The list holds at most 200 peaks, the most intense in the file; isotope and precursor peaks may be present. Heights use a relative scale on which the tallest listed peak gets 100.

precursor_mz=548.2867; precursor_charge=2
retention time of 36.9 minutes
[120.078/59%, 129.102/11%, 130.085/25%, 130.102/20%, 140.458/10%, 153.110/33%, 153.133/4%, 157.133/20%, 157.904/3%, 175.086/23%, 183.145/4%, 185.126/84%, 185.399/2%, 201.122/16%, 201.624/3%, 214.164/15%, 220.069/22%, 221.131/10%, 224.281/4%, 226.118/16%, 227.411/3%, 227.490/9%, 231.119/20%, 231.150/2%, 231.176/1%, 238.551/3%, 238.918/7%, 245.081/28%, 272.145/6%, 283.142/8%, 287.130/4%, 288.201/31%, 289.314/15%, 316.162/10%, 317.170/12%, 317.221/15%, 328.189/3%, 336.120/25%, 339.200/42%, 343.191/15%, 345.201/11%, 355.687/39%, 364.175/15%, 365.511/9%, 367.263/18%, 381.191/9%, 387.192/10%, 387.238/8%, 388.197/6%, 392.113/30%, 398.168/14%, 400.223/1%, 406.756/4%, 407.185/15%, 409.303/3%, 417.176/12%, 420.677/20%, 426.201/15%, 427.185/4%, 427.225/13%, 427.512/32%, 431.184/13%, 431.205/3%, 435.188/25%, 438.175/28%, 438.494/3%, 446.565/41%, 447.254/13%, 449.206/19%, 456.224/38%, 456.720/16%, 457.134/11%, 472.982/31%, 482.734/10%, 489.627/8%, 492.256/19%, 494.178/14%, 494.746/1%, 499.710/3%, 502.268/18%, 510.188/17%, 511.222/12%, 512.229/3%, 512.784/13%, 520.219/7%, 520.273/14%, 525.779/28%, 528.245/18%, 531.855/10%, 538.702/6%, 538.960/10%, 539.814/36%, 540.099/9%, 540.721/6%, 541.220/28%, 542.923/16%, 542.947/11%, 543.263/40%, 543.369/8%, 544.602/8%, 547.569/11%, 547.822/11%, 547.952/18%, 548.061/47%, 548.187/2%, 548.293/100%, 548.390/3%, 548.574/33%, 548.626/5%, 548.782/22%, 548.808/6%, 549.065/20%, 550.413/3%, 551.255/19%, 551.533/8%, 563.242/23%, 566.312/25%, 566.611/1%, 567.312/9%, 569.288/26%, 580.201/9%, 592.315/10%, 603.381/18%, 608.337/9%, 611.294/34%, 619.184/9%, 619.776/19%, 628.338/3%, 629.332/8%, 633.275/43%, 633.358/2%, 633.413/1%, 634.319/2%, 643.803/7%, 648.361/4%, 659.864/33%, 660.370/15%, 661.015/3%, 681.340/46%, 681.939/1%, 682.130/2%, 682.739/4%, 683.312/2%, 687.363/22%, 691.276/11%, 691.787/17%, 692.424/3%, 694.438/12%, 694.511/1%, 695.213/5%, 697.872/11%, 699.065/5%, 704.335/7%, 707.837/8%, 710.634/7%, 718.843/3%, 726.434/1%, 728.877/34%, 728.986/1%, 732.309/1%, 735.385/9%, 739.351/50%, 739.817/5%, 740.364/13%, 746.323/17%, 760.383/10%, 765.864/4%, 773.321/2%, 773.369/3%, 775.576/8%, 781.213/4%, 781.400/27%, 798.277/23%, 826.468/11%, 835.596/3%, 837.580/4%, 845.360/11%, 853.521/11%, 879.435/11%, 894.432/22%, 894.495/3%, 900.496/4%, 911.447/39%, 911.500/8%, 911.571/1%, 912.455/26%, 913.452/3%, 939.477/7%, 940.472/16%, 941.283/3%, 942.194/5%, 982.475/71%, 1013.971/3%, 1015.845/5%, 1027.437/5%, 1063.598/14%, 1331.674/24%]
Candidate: IAMVDPFFR
Conf.: very likely, 90%
Modifications: none
Monoisotopic mass: 1094.5583 Da
Error: +0.5 ppm
Matched intensity: 16%
Backbone bonds with an ion: 4 of 8
Protein's organism: Homo sapiens
Matched peaks: b2+ = 185.126; y8+ = 982.475; Imm-F = 120.078; y5+ = 681.340; y7+ = 911.447; y7++ = 456.224; y7+ M+1 = 912.455; y4+ = 566.312; y7-NH3+ = 894.432; a2+ = 157.133; y8-H2O++ = 482.734; y4+ M+1 = 567.312; y7+ M+2 = 913.452

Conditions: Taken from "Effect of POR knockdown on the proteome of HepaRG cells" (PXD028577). The sample originates from Homo sapiens. Proteomic effects of CRISPR/Cas9-mediated POR knockdown in the human hepatic cell line HepaRG were studied. Two independent POR knockdown lines were compared with a vector control line using label-free LC-MS/MS, with three biological replicates each. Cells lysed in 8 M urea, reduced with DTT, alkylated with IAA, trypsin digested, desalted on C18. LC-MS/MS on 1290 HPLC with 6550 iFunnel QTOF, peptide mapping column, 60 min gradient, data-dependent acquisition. Recorded for this sample: strain: HepaRG; material: differentiated HepaRG cells; genotype: vector control. The peptides result from digestion with trypsin. Acquisition was done on 6550 iFunnel Q-TOF LC/MS.